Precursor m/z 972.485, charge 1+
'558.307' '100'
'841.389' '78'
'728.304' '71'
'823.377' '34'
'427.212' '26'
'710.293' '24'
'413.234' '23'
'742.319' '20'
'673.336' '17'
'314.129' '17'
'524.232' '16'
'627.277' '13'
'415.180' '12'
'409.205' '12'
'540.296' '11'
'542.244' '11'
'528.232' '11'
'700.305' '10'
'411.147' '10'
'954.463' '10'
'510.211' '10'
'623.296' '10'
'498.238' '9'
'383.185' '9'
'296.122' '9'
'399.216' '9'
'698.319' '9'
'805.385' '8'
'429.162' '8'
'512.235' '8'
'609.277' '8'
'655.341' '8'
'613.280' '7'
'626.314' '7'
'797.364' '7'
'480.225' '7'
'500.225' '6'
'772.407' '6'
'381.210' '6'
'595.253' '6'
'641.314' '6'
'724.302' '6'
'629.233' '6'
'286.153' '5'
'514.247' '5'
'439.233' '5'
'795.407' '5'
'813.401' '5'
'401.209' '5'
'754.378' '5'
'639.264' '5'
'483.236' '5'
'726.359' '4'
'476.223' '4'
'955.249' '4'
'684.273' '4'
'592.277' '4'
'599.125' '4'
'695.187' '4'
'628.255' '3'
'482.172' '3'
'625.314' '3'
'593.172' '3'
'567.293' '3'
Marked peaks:
y5 558.307
y6 673.336
y7 772.407
b4 415.180
b5 512.235
b7 728.304
b8 841.389
y5-H2O 540.296
b7-H2O 710.293
b8-H2O 823.377
a7 700.305
a8 813.401
precursor-H2O 954.463
int. PDT-H2O 296.122
int. PDT 314.129
int. PDTI 427.212
int. DPDT 429.162
Likeliest peptide: AEVDPDTIL
Estimated confidence: near certain
Elemental formula: C42H69N9O17; Explained intensity: 57%; Protein: Polymerase delta-interacting protein 3 (POLDIP3, Q9BY77); Location: 391-399; Protein's organism: Homo sapiens; Observed mass: 971.478 Da

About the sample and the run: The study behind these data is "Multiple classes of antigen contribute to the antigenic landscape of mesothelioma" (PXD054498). The biological material was derived from Homo sapiens. Take into account that no protease digestion was applied to these peptides. Run on Bruker Daltonics timsTOF series.